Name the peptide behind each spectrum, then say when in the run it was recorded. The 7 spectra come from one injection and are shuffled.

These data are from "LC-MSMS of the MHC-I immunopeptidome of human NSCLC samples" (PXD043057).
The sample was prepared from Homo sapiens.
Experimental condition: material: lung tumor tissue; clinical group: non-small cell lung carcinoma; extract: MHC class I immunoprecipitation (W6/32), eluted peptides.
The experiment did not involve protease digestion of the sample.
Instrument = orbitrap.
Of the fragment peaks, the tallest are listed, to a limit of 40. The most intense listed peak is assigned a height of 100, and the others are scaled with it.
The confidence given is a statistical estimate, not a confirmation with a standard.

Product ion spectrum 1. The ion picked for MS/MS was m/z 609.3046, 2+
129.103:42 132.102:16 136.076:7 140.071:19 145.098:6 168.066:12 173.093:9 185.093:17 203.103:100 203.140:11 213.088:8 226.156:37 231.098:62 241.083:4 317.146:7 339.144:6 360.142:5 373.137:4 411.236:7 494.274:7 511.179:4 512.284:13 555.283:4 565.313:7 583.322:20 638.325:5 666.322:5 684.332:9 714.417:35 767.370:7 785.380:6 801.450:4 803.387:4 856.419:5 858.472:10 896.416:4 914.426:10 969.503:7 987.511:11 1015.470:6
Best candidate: TEEGSPKGQTAL (0.99)
Ion assignments: 132.102 = y1, 145.098 = internal TA-CO, 173.093 = internal TA, 185.093 = internal SP, 203.103 = a2, 203.140 = y2, 213.088 = b2-H2O, 226.156 = internal PK, 231.098 = b2, 360.142 = b3, 411.236 = internal PKGQ, 512.284 = internal PKGQT, 583.322 = internal PKGQTA, 714.417 = y7, 801.450 = y8, 858.472 = y9, 896.416 = b9-H2O, 914.426 = b9, 969.503 = y10-H2O, 987.511 = y10, 1015.470 = b10
Eluted at 30.4 min

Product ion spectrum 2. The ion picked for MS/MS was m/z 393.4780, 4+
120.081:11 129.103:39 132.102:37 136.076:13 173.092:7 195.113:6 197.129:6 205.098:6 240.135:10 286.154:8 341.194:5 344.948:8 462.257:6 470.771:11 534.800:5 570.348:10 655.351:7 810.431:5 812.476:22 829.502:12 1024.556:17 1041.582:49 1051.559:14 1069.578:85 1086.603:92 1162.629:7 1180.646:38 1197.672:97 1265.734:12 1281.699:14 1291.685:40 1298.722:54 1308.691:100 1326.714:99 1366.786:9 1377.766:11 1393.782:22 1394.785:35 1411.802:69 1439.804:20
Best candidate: REKRLEQEKELL (0.99)
Ion assignments: 132.102 = y1, 286.154 = b2, 462.257 = b7-NH3++, 470.771 = b7++, 570.348 = b4, 655.351 = b10-NH3++, 812.476 = b6, 1041.582 = a8, 1051.559 = b8-H2O, 1069.578 = b8, 1180.646 = b9-NH3, 1197.672 = b9, 1298.722 = a10, 1326.714 = b10, 1411.802 = a11, 1439.804 = b11
Eluted at 48.8 min

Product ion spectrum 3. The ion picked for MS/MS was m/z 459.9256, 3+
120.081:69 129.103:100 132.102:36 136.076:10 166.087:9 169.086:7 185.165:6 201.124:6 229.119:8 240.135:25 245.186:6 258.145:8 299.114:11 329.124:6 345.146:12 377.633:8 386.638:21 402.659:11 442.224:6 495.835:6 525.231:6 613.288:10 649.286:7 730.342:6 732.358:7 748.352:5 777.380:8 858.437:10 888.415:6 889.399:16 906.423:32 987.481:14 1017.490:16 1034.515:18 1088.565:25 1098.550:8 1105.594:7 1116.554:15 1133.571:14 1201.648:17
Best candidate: KEKEDFEKVIL (0.99)
Ion assignments: 120.081 = immonium F, 132.102 = y1, 240.135 = b2-H2O, 245.186 = y2, 258.145 = b2, 613.288 = b5-NH3, 777.380 = b6, 888.415 = b7-H2O, 889.399 = b7-NH3, 906.423 = b7, 1017.490 = b8-NH3, 1034.515 = b8, 1116.554 = b9-NH3
Eluted at 76.4 min

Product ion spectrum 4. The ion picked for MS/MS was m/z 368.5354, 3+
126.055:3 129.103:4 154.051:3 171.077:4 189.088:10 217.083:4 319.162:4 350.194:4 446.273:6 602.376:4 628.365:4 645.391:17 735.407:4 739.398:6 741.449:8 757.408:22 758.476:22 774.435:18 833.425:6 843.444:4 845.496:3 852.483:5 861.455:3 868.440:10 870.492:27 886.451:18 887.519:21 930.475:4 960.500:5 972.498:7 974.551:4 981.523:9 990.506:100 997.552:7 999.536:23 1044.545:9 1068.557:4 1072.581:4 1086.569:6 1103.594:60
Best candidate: SEERRSARL (0.99)
Ion assignments: 189.088 = a2, 217.083 = b2, 446.273 = y4, 602.376 = y5, 741.449 = y6-NH3, 758.476 = y6, 870.492 = y7-NH3, 887.519 = y7, 972.498 = b8, 999.536 = y8-NH3, 1103.594 = prec
Eluted at 17.1 min

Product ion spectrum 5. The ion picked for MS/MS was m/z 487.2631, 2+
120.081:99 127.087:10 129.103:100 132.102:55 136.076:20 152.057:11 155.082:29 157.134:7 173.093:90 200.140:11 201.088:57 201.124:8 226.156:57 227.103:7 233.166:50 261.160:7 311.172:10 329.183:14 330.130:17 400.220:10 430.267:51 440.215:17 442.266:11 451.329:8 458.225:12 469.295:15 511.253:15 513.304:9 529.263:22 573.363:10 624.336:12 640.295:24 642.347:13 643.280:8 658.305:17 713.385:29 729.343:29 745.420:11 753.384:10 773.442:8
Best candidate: AEEAKEALL (0.99)
Ion assignments: 132.102 = y1, 173.093 = a2, 201.088 = b2, 311.172 = internal EAK-H2O, 329.183 = internal EAK, 330.130 = b3, 400.220 = internal AKEA, 442.266 = internal KEAL, 458.225 = internal EEAK, 511.253 = b5-H2O, 529.263 = b5, 573.363 = y5, 640.295 = b6-H2O, 658.305 = b6, 729.343 = b7, 773.442 = y7
Eluted at 58.6 min

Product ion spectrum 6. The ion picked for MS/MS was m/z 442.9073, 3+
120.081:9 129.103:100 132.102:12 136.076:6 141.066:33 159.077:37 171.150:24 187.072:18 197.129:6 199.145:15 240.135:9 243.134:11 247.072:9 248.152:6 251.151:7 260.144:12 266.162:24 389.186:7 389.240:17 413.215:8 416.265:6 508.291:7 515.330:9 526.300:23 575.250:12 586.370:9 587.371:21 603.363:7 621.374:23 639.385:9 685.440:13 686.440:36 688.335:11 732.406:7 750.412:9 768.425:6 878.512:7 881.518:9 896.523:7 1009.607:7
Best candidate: GEMKELLHKEL (0.99)
Ion assignments: 132.102 = y1, 159.077 = a2, 187.072 = b2, 243.134 = y2-H2O, 389.186 = internal EMK, 389.240 = y3, 508.291 = y4-H2O, 526.300 = y4, 575.250 = b5, 621.374 = y5-H2O, 639.385 = y5, 688.335 = b6, 881.518 = y7, 1009.607 = y8
Eluted at 70.0 min

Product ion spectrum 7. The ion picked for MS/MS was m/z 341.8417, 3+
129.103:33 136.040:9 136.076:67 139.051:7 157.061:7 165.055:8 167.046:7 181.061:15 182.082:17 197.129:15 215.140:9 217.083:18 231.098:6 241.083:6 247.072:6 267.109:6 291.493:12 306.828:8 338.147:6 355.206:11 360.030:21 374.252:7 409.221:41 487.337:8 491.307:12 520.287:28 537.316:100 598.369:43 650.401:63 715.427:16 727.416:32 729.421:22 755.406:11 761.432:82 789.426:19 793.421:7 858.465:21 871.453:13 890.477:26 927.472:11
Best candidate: DEEIKRAY (0.99)
Ion assignments: 136.076 = immonium Y, 182.082 = y1, 217.083 = a2, 409.221 = y3, 520.287 = y4-NH3, 537.316 = y4, 650.401 = y5, 761.432 = y6-H2O, 890.477 = y7-H2O
Eluted at 29.0 min